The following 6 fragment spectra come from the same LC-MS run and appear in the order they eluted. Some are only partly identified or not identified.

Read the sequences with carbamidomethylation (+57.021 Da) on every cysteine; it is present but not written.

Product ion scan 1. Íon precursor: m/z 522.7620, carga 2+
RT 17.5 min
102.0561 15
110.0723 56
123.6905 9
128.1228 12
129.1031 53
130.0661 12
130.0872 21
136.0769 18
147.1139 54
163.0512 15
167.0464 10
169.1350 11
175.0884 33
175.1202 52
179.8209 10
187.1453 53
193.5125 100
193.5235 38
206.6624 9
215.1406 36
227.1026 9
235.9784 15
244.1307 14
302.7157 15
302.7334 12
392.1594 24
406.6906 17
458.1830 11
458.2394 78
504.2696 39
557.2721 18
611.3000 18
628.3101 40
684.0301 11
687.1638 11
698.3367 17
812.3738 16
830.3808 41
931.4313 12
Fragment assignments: 147.1139 y1+, 129.1031 y1-H2O+, 130.0872 y1-NH3+
Best candidate: VN[+0.9840]DSAVDVPK
Est. probability: 0.55
Runners-up: none of these (confidence 0.45)

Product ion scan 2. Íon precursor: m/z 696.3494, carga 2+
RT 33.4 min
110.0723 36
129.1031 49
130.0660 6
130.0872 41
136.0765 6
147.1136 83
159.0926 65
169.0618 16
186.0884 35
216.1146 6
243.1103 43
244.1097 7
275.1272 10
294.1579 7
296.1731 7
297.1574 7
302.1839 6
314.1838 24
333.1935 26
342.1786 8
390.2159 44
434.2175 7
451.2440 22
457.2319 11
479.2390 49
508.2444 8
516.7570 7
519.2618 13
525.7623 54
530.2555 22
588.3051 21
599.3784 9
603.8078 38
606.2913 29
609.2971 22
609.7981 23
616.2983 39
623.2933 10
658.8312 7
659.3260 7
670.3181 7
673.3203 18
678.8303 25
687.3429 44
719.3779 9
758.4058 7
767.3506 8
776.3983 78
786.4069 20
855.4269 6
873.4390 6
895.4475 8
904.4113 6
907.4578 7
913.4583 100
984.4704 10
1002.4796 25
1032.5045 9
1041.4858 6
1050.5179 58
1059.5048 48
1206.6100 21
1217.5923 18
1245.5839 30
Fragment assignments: 147.1136 y1+, 333.1935 y2+, 390.2159 y3+, 519.2618 y4+, 606.2913 y5+, 719.3779 y6+, 776.3983 y7+, 913.4583 y8+, 457.2319 y8++, 1050.5179 y9+, 525.7623 y9++, 1206.6100 y11+, 603.8078 y11++, 186.0884 b2+, 243.1103 b3+, 342.1786 b4+, 479.2390 b5+, 616.2983 b6+, 673.3203 b7+, 786.4069 b8+, 873.4390 b9+, 1002.4796 b10+, 1059.5048 b11+, 530.2555 b11++, 1245.5839 b12+, 623.2933 b12++, 129.1031 y1-H2O+, 130.0872 y1-NH3+, 895.4475 y8-H2O+, 1032.5045 y9-H2O+, 516.7570 y9-H2O++, 658.8312 y12-H2O++, 659.3260 y12-NH3++, 169.0618 b2-NH3+, 855.4269 b9-H2O+, 984.4704 b10-H2O+, 1041.4858 b11-H2O+, 314.1838 a4+, 451.2440 a5+, 588.3051 a6+, 758.4058 a8+, 1217.5923 a12+, 687.3429 precursor-H2O++, 216.1146 internal GW-CO, 244.1097 internal GW, 275.1272 internal HH, 294.1579 internal GVH, 110.0723 imm H, 159.0926 imm W
Best candidate: GQGVHHGLSEGWK
Est. probability: 0.99
Calculated mass: 1390.6742 Da
Mass error: +7.2 ppm
Backbone bonds with an ion: 11 of 12

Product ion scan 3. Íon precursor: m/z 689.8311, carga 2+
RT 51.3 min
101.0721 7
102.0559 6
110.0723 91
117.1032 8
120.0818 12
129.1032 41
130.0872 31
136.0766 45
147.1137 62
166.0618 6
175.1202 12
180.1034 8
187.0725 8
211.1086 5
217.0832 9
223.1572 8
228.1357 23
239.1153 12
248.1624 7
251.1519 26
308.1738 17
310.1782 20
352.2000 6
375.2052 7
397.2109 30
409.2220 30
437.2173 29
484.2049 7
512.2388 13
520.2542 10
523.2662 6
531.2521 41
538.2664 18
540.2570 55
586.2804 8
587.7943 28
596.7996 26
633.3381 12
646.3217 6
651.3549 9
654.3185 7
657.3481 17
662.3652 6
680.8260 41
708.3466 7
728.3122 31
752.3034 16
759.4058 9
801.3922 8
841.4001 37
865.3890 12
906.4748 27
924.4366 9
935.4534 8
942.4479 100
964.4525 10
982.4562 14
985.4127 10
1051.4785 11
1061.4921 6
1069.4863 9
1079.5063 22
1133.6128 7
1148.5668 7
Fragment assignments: 147.1137 y1+, 310.1782 y2+, 397.2109 y3+, 512.2388 y4+, 728.3122 y6+, 841.4001 y7+, 942.4479 y8+, 1079.5063 y9+, 540.2570 y9++, 596.7996 y10++, 654.3185 y11++, 187.0725 b2+, 437.2173 b4+, 538.2664 b5+, 651.3549 b6+, 982.4562 b9+, 1069.4863 b10+, 129.1032 y1-H2O+, 130.0872 y1-NH3+, 924.4366 y8-H2O+, 1061.4921 y9-H2O+, 531.2521 y9-H2O++, 587.7943 y10-H2O++, 520.2542 b5-H2O+, 633.3381 b6-H2O+, 964.4525 b9-H2O+, 1051.4785 b10-H2O+, 409.2220 a4+, 680.8260 precursor-H2O++, 217.0832 internal SE, 223.1572 internal LH-CO, 239.1153 internal HT, 251.1519 internal LH, 352.2000 internal LHT, 102.0559 imm E, 110.0723 imm H, 136.0766 imm Y
Best candidate: ADLHTLSEDSYK
Est. probability: 0.99
Calculated mass: 1377.6412 Da
Mass error: +4.7 ppm
Backbone bonds with an ion: 10 of 11

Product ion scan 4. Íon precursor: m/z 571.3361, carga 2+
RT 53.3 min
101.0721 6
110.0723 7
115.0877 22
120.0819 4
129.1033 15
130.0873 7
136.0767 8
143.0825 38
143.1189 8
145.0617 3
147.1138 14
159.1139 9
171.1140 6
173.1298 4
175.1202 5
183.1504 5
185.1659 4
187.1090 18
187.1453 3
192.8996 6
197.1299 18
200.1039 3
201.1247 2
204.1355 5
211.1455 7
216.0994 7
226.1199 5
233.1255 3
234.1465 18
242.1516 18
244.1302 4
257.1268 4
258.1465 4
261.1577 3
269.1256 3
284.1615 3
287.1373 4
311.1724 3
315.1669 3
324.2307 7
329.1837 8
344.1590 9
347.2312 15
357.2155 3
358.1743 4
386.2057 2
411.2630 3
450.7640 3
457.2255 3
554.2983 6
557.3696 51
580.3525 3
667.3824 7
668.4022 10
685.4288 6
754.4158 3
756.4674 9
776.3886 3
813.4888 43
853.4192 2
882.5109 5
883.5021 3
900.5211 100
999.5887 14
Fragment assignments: 147.1138 y1+, 234.1465 y2+, 347.2312 y3+, 557.3696 y5+, 685.4288 y6+, 756.4674 y7+, 813.4888 y8+, 900.5211 y9+, 450.7640 y9++, 999.5887 y10+, 143.0825 b2+, 242.1516 b3+, 329.1837 b4+, 386.2057 b5+, 129.1033 y1-H2O+, 130.0873 y1-NH3+, 668.4022 y6-NH3+, 882.5109 y9-H2O+, 883.5021 y9-NH3+, 311.1724 b4-H2O+, 115.0877 a2+, 143.1189 internal AV-CO, 145.0617 internal SG, 159.1139 internal VS-CO, 171.1140 internal AV, 173.1298 internal LS-CO, 183.1504 internal PI-CO, 187.1090 internal VS, 200.1039 internal AQ, 201.1247 internal LS, 211.1455 internal PI, 216.0994 internal SGA, 226.1199 internal QP, 244.1302 internal VSG, 257.1268 internal GAQ, 258.1465 internal AVS, 315.1669 internal AVSG, 324.2307 internal PIL, 344.1590 internal SGAQ, 411.2630 internal PILS, 101.0721 imm Q
Best candidate: AAVSGAQPILSK
Est. probability: 0.99
Calculated mass: 1140.6503 Da
Mass error: +6.5 ppm
Backbone bonds with an ion: 9 of 11

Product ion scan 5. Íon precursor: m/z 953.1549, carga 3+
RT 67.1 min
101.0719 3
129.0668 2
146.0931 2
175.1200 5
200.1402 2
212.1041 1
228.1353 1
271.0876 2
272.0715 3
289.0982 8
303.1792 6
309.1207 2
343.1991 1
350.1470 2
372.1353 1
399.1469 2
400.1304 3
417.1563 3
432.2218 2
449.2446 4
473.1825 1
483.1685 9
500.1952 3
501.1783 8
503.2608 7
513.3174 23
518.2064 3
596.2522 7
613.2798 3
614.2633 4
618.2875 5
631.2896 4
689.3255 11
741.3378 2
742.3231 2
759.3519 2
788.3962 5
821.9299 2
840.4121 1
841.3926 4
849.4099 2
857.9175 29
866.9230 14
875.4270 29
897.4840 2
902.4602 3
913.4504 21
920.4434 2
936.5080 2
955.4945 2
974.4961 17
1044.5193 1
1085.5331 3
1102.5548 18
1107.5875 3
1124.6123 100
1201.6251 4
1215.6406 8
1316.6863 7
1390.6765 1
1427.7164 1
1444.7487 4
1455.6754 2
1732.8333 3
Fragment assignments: 175.1200 y1+, 303.1792 y2+, 432.2218 y3+, 503.2608 y4+, 618.2875 y5+, 689.3255 y6+, 788.3962 y7+, 875.4270 y8+, 974.4961 y9+, 1102.5548 y10+, 1215.6406 y11+, 1316.6863 y12+, 1444.7487 y13+, 1732.8333 y15+, 866.9230 y15++, 821.9299 b13++, 1085.5331 y10-NH3+, 1427.7164 y13-NH3+, 857.9175 y15-H2O++, 200.1402 internal NI-CO, 228.1353 internal NI, 289.0982 internal QC, 343.1991 internal QTL, 417.1563 internal QCQ, 518.2064 internal QCQT, 101.0719 imm Q
Best candidate: [+43.0058]-RAEIENIKKQCQTLQVSVADAEQR
Est. probability: 0.90
Calculated mass: 2856.4512 Da
Mass error: -2.9 ppm
Backbone bonds with an ion: 14 of 23

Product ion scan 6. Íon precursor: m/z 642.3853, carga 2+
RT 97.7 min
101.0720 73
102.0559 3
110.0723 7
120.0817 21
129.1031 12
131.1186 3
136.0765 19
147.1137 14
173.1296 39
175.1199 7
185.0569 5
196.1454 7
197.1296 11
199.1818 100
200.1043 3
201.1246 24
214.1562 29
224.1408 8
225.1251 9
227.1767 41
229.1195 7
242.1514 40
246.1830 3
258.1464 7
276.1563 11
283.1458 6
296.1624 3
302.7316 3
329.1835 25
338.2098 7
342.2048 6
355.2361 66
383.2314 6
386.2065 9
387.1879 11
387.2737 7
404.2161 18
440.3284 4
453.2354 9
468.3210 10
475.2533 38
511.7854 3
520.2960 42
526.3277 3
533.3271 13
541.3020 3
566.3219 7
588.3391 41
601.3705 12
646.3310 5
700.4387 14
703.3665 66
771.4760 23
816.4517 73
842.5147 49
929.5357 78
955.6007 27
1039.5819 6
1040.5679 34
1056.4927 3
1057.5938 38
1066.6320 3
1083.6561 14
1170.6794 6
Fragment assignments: 147.1137 y1+, 276.1563 y2+, 404.2161 y3+, 475.2533 y4+, 588.3391 y5+, 703.3665 y6+, 816.4517 y7+, 929.5357 y8+, 1057.5938 y9+, 1170.6794 y10+, 227.1767 b2+, 355.2361 b3+, 468.3210 b4+, 129.1031 y1-H2O+, 258.1464 y2-H2O+, 386.2065 y3-H2O+, 387.1879 y3-NH3+, 1039.5819 y9-H2O+, 1040.5679 y9-NH3+, 520.2960 y9-H2O++, 338.2098 b3-NH3+, 199.1818 a2+, 440.3284 a4+, 200.1043 internal AQ, 201.1246 internal LD-CO, 214.1562 internal LQ-CO, 229.1195 internal LD, 242.1514 internal LQ, 342.2048 internal LLD, 101.0720 imm Q, 102.0559 imm E
Best candidate: LLQLLDLAQEK
Est. probability: 0.99
Calculated mass: 1282.7497 Da
Mass error: +5.0 ppm
Backbone bonds with an ion: 10 of 10

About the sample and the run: The sample is from Homo sapiens. Recorded for this sample: material: saliva; clinical group: healthy; fraction: 1. Fragmented by HCD.